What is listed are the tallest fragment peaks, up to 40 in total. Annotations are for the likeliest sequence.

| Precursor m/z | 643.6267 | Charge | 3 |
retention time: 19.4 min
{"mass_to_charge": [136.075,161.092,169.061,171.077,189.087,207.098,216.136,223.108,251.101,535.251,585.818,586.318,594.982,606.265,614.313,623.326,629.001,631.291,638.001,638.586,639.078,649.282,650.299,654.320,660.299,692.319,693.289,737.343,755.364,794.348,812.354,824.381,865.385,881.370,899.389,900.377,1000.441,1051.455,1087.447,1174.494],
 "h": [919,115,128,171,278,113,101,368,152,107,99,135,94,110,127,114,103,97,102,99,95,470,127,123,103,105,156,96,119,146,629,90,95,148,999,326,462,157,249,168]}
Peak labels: y2+ (207.098) | y5+ (535.251) | y6+ (649.282) | y7+ (812.354) | y8+ (899.389) | y9+ (1000.441) | y10+ (1087.447) | y11+ (1174.494) | b2+ (251.101) | b5+ (654.320) | b6+ (755.364) | y2-H2O+ (189.087) | y6-H2O+ (631.291) | y7-H2O+ (794.348) | y8-H2O+ (881.370) | b7-H2O+ (824.381) | a2+ (223.108) | int SK (216.136) | imm. Y (136.075)
Putative peptide: YSKQFTSSTSYNRGDST
Conf.: very strong
Modifications: none
Calculated mass: 1927.8548 Da
Mass error: +1.8 ppm
Share of listed intensity explained: 68%

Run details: Species sampled: Homo sapiens. The sample: material: blood serum; clinical group: healthy; extract: endogenous peptides (below 10 kDa ultrafiltrate, C18 desalted). Peptides analyzed as is, no protease digest. Run on Q Exactive HF.